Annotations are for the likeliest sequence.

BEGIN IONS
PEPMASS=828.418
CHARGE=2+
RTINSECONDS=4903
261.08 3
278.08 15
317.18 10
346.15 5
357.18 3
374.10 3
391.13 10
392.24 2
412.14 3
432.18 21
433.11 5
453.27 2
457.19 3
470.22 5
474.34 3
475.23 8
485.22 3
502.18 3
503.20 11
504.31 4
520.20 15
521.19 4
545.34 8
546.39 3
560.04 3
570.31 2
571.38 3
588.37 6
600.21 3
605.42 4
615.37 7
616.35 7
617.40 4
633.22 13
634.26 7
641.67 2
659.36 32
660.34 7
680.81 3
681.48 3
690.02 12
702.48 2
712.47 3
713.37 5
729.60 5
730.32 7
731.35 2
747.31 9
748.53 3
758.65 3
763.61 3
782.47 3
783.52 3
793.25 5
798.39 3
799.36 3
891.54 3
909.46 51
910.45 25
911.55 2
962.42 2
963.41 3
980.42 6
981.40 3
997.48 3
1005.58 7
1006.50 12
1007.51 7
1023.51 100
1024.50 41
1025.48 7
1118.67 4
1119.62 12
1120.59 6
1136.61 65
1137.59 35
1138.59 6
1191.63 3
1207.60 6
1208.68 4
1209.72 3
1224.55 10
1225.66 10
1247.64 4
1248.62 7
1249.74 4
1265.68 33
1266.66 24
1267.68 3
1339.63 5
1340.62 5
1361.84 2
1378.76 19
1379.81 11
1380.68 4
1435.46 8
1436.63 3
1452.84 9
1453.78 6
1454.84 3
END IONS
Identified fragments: 261.08 (b2-NH3), 278.08 (b2), 317.18 (y3), 374.10 (b3-NH3), 391.13 (b3), 392.24 (b3 isotope), 432.18 (y4), 433.11 (y4 isotope), 502.18 (b4-H2O), 503.20 (b4-NH3), 504.31 (b4-NH3 isotope), 520.20 (b4), 521.19 (b4 isotope), 545.34 (y5), 546.39 (y5 isotope), 615.37 (b5-H2O), 616.35 (b5-NH3), 617.40 (b5-NH3 isotope), 633.22 (b5), 634.26 (b5 isotope), 659.36 (y6), 660.34 (y6 isotope), 690.02 (y12^2+), 730.32 (b6-NH3), 731.35 (b6-NH3 isotope), 747.31 (b6), 909.46 (y8), 910.45 (y8 isotope), 980.42 (b8-NH3), 981.40 (b8-NH3 isotope), 997.48 (b8), 1006.50 (y9-NH3), 1007.51 (y9-NH3 isotope), 1023.51 (y9), 1024.50 (y9 isotope), 1119.62 (y10-NH3), 1120.59 (y10-NH3 isotope), 1136.61 (y10), 1137.59 (y10 isotope), 1207.60 (b10-NH3), 1208.68 (b10-NH3 isotope), 1224.55 (b10), 1225.66 (b10 isotope), 1247.64 (y11-H2O), 1248.62 (y11-NH3), 1249.74 (y11-NH3 isotope), 1265.68 (y11), 1266.66 (y11 isotope), 1339.63 (b11), 1340.62 (b11 isotope), 1378.76 (y12), 1379.81 (y12 isotope), 1452.84 (b12), 1453.78 (b12 isotope)
First choice: YNLELNSYNIDLGK, 0.99
Modified residues: none | Calculated mass: 1654.8203 Da | Share of listed intensity explained: 82% | Backbone bonds with an ion: 10 of 13 | Protein's organism: Mesomycoplasma hyopneumoniae | Order taken from the database: Y1-N2, S7-Y8, G13-K14

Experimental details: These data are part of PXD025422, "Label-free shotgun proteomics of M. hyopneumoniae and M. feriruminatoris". Species listed for the study: Mesomycoplasma hyopneumoniae 232 and Mycoplasma feriruminatoris. Proteolytic enzyme: trypsin. Instrument and fragmentation method: LTQ Orbitrap Velos, CID. Fragment m/z values are accurate only to about 0.5.